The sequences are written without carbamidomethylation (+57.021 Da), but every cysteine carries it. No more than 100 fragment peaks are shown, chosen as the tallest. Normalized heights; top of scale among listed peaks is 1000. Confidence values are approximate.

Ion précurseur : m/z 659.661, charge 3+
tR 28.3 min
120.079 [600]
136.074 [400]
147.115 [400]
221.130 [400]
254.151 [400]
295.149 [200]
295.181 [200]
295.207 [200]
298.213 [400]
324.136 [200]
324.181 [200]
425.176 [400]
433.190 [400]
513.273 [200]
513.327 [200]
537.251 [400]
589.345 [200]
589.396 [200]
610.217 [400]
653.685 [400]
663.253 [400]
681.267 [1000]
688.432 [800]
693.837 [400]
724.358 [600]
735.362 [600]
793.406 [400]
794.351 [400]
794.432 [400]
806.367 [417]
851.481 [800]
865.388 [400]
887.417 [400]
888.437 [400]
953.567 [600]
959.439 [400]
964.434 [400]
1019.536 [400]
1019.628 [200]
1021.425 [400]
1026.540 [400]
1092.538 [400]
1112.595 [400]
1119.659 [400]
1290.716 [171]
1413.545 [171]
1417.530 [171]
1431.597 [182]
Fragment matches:
147.115  y1
589.345  y5
295.181  y5²⁺
688.432  y6
851.481  y7
513.273  y9²⁺
1112.595  y10
610.217  b6
681.267  b7
794.351  b8
865.388  b9
663.253  b7-H2O
1021.425  b11-H2O
221.130  a2
120.079  imm(F)
136.074  imm(Y)
Candidate sequences:
1. TFGCGSAIASSSYVTELVK: firm, 99%
Share of listed intensity explained: 40%
Cleavages seen: 9 of 18
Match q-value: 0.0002

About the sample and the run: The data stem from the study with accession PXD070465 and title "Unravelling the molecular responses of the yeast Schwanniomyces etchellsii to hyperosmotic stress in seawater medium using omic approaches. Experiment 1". The sample: organism: Schwanniomyces etchellsii; strain: CECT 11406; material: yeast cells. Digestion was done with trypsin. The instrument in this experiment was TripleTOF 6600+.